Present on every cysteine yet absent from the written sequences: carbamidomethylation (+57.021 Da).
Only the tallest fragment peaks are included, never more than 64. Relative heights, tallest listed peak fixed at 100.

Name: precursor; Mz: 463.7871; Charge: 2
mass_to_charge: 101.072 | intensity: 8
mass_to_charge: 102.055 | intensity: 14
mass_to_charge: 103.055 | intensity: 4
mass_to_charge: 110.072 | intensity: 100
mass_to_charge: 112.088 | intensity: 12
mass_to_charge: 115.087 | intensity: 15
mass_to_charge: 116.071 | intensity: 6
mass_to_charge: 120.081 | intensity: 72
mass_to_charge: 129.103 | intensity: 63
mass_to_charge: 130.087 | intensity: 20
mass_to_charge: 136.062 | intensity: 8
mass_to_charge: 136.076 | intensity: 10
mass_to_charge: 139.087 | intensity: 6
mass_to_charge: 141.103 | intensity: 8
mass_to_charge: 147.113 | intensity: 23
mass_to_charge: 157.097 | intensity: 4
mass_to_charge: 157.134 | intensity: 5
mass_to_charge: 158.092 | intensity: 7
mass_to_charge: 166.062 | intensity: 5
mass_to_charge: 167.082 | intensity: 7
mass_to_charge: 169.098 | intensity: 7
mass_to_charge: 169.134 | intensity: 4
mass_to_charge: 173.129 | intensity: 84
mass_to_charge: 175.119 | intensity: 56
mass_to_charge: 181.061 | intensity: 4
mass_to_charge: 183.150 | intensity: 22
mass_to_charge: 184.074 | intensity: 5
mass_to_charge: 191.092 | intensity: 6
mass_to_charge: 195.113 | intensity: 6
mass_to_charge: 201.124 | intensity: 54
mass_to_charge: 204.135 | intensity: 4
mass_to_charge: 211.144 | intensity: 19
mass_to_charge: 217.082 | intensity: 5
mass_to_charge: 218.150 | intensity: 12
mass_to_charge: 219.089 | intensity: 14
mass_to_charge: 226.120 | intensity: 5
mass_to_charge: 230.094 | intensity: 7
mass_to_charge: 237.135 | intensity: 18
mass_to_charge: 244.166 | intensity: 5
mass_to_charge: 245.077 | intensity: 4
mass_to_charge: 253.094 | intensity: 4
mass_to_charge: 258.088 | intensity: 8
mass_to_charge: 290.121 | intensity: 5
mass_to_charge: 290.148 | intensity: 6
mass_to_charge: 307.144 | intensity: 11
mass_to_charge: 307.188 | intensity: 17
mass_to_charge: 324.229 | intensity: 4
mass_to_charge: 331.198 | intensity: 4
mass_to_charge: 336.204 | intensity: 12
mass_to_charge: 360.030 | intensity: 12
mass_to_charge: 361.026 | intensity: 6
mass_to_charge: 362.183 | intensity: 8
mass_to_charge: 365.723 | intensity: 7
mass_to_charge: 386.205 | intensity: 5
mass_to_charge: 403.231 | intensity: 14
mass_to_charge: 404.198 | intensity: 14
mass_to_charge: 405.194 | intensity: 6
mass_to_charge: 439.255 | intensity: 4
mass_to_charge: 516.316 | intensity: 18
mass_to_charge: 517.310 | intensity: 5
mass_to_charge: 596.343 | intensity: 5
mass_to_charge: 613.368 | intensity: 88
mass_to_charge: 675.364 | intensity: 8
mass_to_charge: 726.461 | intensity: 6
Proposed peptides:
1. SLIPLLDR | almost certain
Calculated monoisotopic mass: 925.5597 Da
Bonds covered: 6 of 7
From protein: Chaperonin (NCU04334, Q7RX42)
Organism: Neurospora crassa
Neutral mass: 925.560 Da
Peaks accounted for: y1 at 175.12, y2 at 290.15, y3 at 403.23, y4 at 516.32, y5 at 613.37, y5^2 at 307.19, b2 at 201.12, y1-NH3 at 158.09, y3-NH3 at 386.21, y5-NH3 at 596.34, a2 at 173.13, int. LIP at 324.23, int. PLLD at 439.26, immonium R-NH3 at 112.09

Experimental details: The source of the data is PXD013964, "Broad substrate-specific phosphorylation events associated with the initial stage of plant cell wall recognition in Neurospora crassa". Species of origin: Neurospora crassa. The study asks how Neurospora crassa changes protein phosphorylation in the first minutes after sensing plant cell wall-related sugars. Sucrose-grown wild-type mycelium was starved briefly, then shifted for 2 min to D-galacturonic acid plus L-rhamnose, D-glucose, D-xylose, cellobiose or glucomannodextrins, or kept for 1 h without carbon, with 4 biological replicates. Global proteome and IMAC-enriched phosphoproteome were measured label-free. The digest was prepared with trypsin. Data acquired on Q Exactive.